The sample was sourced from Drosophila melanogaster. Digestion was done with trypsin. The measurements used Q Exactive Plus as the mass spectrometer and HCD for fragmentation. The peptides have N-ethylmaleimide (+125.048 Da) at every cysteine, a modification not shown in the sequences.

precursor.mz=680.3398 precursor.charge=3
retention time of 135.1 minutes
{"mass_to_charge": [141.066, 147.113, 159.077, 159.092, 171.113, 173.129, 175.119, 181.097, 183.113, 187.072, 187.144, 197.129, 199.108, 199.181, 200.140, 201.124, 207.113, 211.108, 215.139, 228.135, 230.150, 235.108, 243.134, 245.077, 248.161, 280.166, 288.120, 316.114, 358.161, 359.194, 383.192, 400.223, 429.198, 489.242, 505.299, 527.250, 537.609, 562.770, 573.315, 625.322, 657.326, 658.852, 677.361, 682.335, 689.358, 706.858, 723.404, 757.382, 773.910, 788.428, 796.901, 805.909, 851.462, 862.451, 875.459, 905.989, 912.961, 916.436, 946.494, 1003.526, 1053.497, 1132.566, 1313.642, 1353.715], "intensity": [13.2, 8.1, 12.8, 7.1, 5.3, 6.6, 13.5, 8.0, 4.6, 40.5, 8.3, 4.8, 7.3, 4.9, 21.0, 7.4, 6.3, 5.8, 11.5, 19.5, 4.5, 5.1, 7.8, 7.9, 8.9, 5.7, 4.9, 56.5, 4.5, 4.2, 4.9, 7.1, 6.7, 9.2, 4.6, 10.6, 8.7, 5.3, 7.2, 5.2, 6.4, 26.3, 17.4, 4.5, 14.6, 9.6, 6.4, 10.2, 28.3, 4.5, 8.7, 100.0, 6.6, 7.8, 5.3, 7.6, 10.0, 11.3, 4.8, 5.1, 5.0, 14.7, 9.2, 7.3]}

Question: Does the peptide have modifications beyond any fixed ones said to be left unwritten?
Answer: Affirmative: oxidation on M10.

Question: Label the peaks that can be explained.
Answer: 147.11 y1 | 248.16 y2 | 505.30 y4 | 723.40 y6 | 851.46 y7 | 1313.64 y11 | 657.33 y11++ | 706.86 y12++ | 757.38 y13++ | 805.91 y14++ | 862.45 y15++ | 187.07 b2 | 316.11 b3 | 429.20 b4 | 230.15 y2-H2O | 359.19 y3-H2O | 625.32 y11-CH4SO++ | 773.91 y14-CH4SO++ | 796.90 y14-H2O++ | 159.08 a2 | 288.12 a3 | 171.11 int(PT-CO) | 173.13 int(TV-CO) | 181.10 int(PT-H2O) | 183.11 int(TV-H2O) | 199.11 int(PT) | 200.14 int(VQ-CO) | 201.12 int(TV) | 215.14 int(EL-CO) | 228.14 int(VQ) | 243.13 int(EL) | 245.08 int(DE) | 358.16 int(DEL)

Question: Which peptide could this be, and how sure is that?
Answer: ADELPTVSEM(ox)VQAFKETK
ID confidence: 0.99

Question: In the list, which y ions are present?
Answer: y1, y2, y4, y6, y7, y11, y12, y13, y14 and y15.

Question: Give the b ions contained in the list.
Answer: b2, b3 and b4.